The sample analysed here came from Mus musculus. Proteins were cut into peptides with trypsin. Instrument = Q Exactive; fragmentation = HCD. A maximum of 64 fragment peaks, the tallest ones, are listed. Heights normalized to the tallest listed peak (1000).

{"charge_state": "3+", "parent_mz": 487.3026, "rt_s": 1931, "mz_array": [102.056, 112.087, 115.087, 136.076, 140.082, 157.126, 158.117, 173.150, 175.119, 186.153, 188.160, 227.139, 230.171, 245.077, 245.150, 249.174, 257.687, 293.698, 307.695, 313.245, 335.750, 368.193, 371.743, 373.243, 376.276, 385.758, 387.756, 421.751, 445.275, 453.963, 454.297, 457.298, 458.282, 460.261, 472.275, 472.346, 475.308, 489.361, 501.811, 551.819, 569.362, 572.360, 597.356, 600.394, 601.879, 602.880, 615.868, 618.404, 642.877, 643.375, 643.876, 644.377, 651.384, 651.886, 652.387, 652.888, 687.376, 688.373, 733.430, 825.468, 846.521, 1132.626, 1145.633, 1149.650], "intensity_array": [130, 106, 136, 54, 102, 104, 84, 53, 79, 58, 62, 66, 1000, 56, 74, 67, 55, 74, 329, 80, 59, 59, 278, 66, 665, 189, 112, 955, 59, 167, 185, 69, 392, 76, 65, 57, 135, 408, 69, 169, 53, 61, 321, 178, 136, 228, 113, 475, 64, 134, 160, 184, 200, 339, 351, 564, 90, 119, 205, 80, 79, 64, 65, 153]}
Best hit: [+229.1629]-K[+100.0160]RLDELK[+229.1629] (0.90)
Elemental formula: C59[13C]8H116N14[15N]2O19
Calculated mass: 1458.8812 Da
Mass error: +3.3 ppm
Matched intensity: 48%
Bond coverage: 6 of 6
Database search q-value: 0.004
Protein: ATP synthase F(0) complex subunit e, mitochondrial (Atp5me, Q06185)
Location: 49-55
Matched peaks: 102.06 Imm-E, 112.09 Imm-R-NH3, 230.17 whole tag, 245.15 y4+++, 307.70 b2++, 376.28 y1, 421.75 b4++, 458.28 b1, 489.36 y2, 501.81 y6++, 597.36 b2-NH3, 600.39 y3-H2O, 618.40 y3, 733.43 y4, 825.47 b4-NH3, 846.52 y5